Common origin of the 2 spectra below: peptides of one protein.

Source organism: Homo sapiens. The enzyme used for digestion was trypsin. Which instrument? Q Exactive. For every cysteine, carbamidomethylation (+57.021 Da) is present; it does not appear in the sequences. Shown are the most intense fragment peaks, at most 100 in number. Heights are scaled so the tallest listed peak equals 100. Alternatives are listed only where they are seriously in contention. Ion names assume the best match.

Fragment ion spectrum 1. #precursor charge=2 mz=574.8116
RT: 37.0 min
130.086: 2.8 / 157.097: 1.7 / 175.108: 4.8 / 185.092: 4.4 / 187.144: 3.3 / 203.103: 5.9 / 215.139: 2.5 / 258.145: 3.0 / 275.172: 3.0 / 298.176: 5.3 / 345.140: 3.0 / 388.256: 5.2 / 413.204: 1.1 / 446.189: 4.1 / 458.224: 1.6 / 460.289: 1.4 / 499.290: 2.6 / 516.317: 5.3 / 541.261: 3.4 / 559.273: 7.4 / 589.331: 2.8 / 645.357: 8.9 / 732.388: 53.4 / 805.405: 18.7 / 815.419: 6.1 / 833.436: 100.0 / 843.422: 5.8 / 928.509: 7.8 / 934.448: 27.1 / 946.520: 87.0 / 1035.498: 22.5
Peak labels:
275.172 y2 +QK
388.256 y3 +I
516.317 y4 +Q
645.357 y5 +E
732.388 y6 +S
833.436 y7 +T
946.520 y8 +L
203.103 b2 +TT
130.086 y1-NH3
258.145 y2-NH3
499.290 y4-NH3
815.419 y7-H2O
928.509 y8-H2O
185.092 b2-H2O
298.176 b3-H2O
175.108 a2
187.144 internal-TL-CO
215.139 internal-TL
345.140 internal-SEQ
446.189 internal-TSEQ
458.224 internal-SEQI
Suggested sequence: TTLTSEQIQK
Chance of being right: 99%
Alternative assignments: none

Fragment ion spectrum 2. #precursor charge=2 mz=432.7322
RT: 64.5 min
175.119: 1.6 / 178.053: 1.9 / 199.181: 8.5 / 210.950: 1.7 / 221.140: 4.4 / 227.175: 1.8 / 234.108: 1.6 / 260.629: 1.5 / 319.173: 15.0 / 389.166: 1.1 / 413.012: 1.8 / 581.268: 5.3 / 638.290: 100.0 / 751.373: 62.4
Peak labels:
175.119 y1 +R
319.173 y3 +GS
581.268 y5 +FD
638.290 y6 +G
751.373 y7 +L
227.175 b2 +IL
199.181 a2
Suggested sequence: ILGFDGSR
Chance of being right: 99%
Alternative assignments: none

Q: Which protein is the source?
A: Collagen alpha-3(VI) chain (COL6A3, P12111).